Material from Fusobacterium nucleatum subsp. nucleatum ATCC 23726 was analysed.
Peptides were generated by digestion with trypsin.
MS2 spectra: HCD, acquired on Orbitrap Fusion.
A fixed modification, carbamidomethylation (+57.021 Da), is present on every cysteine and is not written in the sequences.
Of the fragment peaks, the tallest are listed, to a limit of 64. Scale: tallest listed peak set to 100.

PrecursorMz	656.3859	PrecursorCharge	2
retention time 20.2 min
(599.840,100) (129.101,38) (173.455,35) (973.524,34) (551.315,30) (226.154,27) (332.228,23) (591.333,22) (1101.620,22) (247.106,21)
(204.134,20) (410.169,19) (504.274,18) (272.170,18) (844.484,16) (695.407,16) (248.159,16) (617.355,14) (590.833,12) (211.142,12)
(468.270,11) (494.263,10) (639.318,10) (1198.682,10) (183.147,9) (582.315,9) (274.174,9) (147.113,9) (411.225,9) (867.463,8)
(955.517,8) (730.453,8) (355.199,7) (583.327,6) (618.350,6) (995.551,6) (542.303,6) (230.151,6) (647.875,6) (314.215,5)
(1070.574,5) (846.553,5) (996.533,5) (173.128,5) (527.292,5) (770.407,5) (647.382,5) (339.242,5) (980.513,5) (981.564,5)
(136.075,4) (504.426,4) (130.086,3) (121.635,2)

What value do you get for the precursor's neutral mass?
1310.757 Da, which is the difference m/z − 1.00728 multiplied by 2.

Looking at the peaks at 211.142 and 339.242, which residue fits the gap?
Subtraction gives 128.100, which matches the residue mass of lysine (K) (128.095).

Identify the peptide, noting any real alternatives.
{"IPKENLLGDKGK": "high, 99%"}

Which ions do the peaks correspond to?
y1 (147.113), y2 (204.134), y3 (332.228), y5 (504.274), y6 (617.355), y7 (730.453), y8 (844.484), y9 (973.524), y10 (1101.620), y10^2 (551.315), y11 (1198.682), y11^2 (599.840), b2 (211.142), b3 (339.242), b5 (582.315), b6 (695.407), b11^2 (583.327), y1-H2O (129.101), y1-NH3 (130.086), y3-H2O (314.215), y9-H2O (955.517), y10-H2O^2 (542.303), y11-H2O^2 (590.833), y11-NH3^2 (591.333), a2 (183.147), precursor-H2O^2 (647.382), precursor-NH3^2 (647.875), int PK (226.154), int PKE (355.199)

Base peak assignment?
m/z 599.840 is due to y11^2, that is, the last 11 residues (PKENLLGDKGK), charge 2+.